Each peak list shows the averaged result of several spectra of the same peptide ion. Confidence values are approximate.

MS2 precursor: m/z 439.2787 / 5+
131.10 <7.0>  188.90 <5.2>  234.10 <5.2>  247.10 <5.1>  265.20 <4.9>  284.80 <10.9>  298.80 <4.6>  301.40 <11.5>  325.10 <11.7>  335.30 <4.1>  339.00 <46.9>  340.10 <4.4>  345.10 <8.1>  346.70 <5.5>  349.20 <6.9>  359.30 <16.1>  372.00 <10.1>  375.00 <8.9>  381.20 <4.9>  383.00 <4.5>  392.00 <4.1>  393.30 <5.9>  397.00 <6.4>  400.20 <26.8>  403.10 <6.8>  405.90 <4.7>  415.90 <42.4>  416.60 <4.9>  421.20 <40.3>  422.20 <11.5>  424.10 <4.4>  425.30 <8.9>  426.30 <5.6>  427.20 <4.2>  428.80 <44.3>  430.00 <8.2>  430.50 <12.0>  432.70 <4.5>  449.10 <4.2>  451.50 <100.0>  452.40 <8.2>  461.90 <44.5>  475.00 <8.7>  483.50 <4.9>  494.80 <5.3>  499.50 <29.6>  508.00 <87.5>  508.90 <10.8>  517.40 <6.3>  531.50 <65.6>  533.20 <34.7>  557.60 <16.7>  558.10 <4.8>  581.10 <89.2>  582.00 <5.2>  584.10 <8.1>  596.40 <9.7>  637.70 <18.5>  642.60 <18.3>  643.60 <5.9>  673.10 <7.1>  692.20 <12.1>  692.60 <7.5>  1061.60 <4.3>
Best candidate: AKLLGLTLVGLVLALYKNHR (prob. 0.99)
Molecular formula: C103H178N28O24 | Share of listed intensity explained: 63% | Cleavages seen: 10 of 19 | Source protein: Serum paraoxonase/arylesterase 1 (Pon1, P55159) | Protein positions: 2-21 | Taxon: Rattus norvegicus | Order not shown by the fragments: A1-G5, G10-L11, Y16-R20
Matched peaks:
mz,ion
359.30,y5^2
415.90,y6^2
451.50,y7^2
508.00,y8^2
557.60,y9^2
642.60,y11^2
428.80,y11^3
692.20,y12^2
461.90,y12^3
499.50,y13^3
533.20,y14^3
483.50,b5
596.40,b6
298.80,b6^2
349.20,b7^2
405.90,b8^2
475.00,b10-H2O^2
531.50,b11-H2O^2
581.10,b12-H2O^2
637.70,b13-H2O^2

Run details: Sample organism: Rattus norvegicus. Ion dissociation was performed by CID. MS2 resolution: low (0.5 m/z tolerance).